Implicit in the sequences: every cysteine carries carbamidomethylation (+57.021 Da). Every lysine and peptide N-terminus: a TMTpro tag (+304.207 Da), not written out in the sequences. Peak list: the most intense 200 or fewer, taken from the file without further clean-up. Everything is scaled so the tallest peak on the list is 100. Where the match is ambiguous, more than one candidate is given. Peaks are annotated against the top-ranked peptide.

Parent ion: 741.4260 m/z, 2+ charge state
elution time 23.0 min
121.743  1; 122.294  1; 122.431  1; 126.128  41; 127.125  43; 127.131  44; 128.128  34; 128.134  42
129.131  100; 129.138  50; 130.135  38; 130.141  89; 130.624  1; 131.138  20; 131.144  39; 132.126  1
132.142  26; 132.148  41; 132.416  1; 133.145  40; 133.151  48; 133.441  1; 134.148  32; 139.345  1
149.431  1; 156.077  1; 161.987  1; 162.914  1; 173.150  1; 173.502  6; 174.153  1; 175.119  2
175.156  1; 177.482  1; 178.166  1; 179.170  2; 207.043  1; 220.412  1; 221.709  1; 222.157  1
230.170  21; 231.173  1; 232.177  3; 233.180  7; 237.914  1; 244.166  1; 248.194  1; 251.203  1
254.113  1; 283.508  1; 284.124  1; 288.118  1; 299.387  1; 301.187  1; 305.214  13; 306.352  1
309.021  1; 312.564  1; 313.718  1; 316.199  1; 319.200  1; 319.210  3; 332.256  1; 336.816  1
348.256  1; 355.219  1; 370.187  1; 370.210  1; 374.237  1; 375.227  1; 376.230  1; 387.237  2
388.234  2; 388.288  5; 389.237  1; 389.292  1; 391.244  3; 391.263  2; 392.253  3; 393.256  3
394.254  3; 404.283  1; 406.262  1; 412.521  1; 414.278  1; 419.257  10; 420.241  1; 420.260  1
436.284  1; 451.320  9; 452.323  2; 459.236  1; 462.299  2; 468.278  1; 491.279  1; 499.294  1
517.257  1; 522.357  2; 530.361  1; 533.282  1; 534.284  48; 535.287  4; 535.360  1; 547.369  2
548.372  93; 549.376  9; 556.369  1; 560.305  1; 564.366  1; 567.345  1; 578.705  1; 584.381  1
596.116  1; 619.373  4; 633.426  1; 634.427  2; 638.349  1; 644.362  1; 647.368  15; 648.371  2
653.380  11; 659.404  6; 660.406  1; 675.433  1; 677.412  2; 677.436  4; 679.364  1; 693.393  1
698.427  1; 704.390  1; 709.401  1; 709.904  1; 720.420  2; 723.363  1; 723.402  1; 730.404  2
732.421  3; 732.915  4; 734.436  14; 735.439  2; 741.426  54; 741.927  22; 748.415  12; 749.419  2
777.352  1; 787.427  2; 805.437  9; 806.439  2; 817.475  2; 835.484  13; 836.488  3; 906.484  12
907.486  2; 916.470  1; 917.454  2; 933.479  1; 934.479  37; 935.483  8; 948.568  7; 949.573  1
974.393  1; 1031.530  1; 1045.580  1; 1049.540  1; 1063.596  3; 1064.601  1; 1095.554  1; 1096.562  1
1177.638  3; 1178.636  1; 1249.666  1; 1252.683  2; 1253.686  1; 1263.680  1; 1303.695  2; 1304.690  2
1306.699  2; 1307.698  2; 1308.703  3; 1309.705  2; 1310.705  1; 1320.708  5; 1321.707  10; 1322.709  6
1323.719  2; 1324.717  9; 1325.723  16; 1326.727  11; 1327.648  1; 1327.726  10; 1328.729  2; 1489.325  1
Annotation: reporter ion 126.128, reporter ion 127.125, reporter ion 127.131, reporter ion 128.128, reporter ion 128.134, reporter ion 129.131, reporter ion 129.138, reporter ion 130.135, reporter ion 130.141, reporter ion 131.138, reporter ion 131.144, reporter ion 132.142, reporter ion 132.148, reporter ion 133.145, reporter ion 133.151, reporter ion 134.148, GEP internal 284.124, TGE internal 288.118, intact tag 305.214, a1 391.263, b1 419.257, b1 isotope 420.260, y1 451.320, y1 isotope 452.323, b2-NH3 517.257, y2-H2O 530.361, b2 534.284, b2 isotope 535.287, y2 548.372, y2 isotope 549.376, a3 619.373, b3 647.368, b3 isotope 648.371, y3-H2O 659.404, y3-H2O isotope 660.406, y3 677.412, a4 720.420, b4-H2O 730.404, precursor-H2O++ 732.421, precursor-NH3++ 732.915, y4 734.436, y4 isotope 735.439, precursor++ 741.426, precursor++ isotope 741.927, b4 748.415, b4 isotope 749.419, b5-H2O 787.427, b5 805.437, b5 isotope 806.439, y5-H2O 817.475, y5 835.484, y5 isotope 836.488, a6 906.484, a6 isotope 907.486, b6-H2O 916.470, b6-NH3 917.454, b6 934.479, b6 isotope 935.483, y6 948.568, y6 isotope 949.573, b7 1031.530, y7-H2O 1045.580, y7 1063.596, y7 isotope 1064.601
Proposed peptides: {"NDITGEPK": "99%"}
Elemental formula: C52[13C]14H110N12[15N]4O21 | Calculated mass: 1480.8383 Da | Precursor error: -0.5 ppm | Intensity explained: 83% | Cleavages seen: 7 of 7 | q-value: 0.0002 | From protein: NAD(P)H dehydrogenase [quinone] 1 (Nqo1, P05982) | Protein positions: 54-61 | Species: Rattus norvegicus | Observed mass: 1480.837 Da | Order not fixed by the main ion series: none

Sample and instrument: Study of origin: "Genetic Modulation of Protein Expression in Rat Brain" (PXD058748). This one is from Rattus norvegicus. The proteins underwent trypsin digestion. These are HCD spectra acquired on Orbitrap Fusion.